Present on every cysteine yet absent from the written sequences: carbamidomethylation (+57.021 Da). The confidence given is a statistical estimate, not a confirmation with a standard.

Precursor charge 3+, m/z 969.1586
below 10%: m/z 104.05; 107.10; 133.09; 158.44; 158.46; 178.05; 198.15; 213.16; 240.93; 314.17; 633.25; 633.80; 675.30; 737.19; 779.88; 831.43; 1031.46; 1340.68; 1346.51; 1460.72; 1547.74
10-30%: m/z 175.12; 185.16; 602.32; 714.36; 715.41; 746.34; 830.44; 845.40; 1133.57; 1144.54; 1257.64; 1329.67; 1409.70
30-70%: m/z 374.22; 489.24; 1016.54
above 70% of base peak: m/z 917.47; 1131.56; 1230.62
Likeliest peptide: VLDDTMAVADILTSMVVDVSDLLDQAR, probability 0.99
Mods: none | Error: +2.7 ppm | Share of listed intensity explained: 80% | Bonds covered: 18 of 26 | Protein's organism: Escherichia coli | Neutral mass: 2904.454 Da | Residues whose order the peaks leave open: V1-L2, D3-M6, A9-D10, T13-S14, M15-V16, Q25-A26
What each peak is: 175.12 [y1]; 374.22 [y3]; 489.24 [y4]; 602.32 [y5]; 715.41 [y6]; 830.44 [y7]; 917.47 [y8]; 1016.54 [y9]; 1131.56 [y10]; 1230.62 [y11]; 1460.72 [y13]; 213.16 [b2]; 675.30 [b6]; 746.34 [b7]; 845.40 [b8]; 1031.46 [b10]; 1144.54 [b11]; 1257.64 [b12]; 1340.68 [b13-H2O]; 185.16 [a2]; 314.17 [internal-VVD]; 104.05 [imm. M]

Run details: The origin of the sample is Escherichia coli. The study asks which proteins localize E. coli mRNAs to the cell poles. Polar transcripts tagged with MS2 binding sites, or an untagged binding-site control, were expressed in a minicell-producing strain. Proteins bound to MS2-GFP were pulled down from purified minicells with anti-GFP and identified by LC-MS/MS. Sample conditions: strain: chi1488 (minicell-producing); material: minicells (cell poles); extract: anti-GFP pull-down of MS2-GFP-bound RNA, on-bead tryptic digest. Digestion enzyme: trypsin. These spectra were measured on Q Exactive Plus. Where isotope peaks gave a fragment's charge, it was converted to its singly charged m/z.